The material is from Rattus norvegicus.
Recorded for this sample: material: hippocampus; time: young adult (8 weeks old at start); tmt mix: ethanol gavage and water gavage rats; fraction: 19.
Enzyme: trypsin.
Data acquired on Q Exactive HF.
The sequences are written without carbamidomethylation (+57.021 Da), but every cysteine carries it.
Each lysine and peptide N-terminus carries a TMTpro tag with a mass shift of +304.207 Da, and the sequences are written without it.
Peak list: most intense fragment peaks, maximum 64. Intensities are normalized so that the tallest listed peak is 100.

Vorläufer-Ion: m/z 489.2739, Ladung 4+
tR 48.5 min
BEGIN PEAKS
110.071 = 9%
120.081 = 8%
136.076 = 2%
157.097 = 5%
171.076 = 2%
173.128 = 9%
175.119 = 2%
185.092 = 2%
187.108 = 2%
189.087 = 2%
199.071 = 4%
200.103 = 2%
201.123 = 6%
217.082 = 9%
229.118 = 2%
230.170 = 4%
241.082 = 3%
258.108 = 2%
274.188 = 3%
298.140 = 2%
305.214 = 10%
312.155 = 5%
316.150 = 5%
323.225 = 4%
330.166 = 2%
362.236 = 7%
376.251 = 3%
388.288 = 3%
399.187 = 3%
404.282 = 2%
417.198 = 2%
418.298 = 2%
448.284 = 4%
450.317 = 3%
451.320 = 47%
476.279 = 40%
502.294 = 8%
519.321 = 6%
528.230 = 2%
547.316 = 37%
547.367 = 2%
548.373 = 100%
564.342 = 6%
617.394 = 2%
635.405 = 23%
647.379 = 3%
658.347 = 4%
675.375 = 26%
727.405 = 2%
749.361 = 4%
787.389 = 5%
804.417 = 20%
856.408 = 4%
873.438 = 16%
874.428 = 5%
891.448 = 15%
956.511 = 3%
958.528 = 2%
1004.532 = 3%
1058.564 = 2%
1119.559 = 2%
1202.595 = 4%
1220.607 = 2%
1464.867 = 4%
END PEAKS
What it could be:
  GNAQESLDTVSPK: confident
Modifications: only the fixed ones | Precursor mass error: +0.0 ppm | Explained intensity: 83% | Residues the ladder does not order: none
Fragment ions:
y1 451.32
y2 548.37
y3 635.41
b1 362.24
b2 476.28
b3 547.32
b4 675.38
b5 804.42
b6 891.45
b7 1004.53
b8 1119.56
b9 1220.61
y3-H2O 617.39
b4-NH3 658.35
b5-NH3 787.39
b6-H2O 873.44
b6-NH3 874.43
b9-H2O 1202.60
a2 448.28
a3 519.32
a4 647.38
int SP-CO 157.10
int SL-CO 173.13
int SP 185.09
int VS 187.11
int ES-CO 189.09
int ES-H2O 199.07
int AQ 200.10
int SL 201.12
int ES 217.08
int LD 229.12
int QE 258.11
int SLD-H2O 298.14
int ESL-H2O 312.16
int SLD 316.15
int ESL 330.17
int SLDT 417.20
intact tag 305.21